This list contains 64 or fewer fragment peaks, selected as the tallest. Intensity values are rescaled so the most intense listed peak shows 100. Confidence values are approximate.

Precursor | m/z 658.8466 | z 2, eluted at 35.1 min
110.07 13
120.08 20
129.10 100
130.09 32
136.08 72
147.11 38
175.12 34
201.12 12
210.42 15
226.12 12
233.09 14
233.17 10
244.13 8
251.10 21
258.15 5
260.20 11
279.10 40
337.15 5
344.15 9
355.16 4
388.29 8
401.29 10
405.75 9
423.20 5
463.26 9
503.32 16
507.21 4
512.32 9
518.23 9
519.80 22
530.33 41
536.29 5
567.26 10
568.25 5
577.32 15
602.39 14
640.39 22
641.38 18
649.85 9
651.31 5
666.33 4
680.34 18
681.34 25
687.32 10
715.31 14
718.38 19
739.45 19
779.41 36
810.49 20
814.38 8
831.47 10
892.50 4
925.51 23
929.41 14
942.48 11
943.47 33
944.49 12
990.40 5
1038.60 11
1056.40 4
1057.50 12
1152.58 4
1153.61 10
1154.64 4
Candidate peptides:
* YDLDAHVDKIK | near certain
Modified residues: none
Monoisotopic mass: 1315.6772 Da
Mass error: +1.1 ppm
Matched intensity: 57%
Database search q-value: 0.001
Organism: Clostridioides difficile
Specificity: one end was not made by the enzyme
Residues the ladder does not order: none
Labelled peaks: H immonium 110.07; y1-H2O 129.10; y1-NH3 130.09; Y immonium 136.08; y1 147.11; int(DK) 244.13; a2 251.10; y2 260.20; b2 279.10; int(DLD) 344.15; y3 388.29; y7++ 405.75; int(DAHV) 423.20; y8++ 463.26; y4 503.32; b4 507.21; y9++ 519.80; y10++ 577.32; y5 602.39; parent-H2O++ 649.85; a6 687.32; b6 715.31; y6 739.45; y7 810.49; b7 814.38; y8 925.51; b8 929.41; y9 1038.60; b9 1057.50; b10-H2O 1152.58; y10 1153.61

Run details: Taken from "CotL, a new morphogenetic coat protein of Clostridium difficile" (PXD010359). Sampled organism(s): Clostridioides difficile 630. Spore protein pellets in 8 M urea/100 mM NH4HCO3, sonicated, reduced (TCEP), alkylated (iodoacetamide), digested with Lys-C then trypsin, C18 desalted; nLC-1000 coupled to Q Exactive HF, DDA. Sample details: strain: 630; material: spores; extract: total spore proteins, urea 8 M. The proteins had been digested by trypsin. The fragmentation method was HCD, and the measurements were made on Q Exactive HF.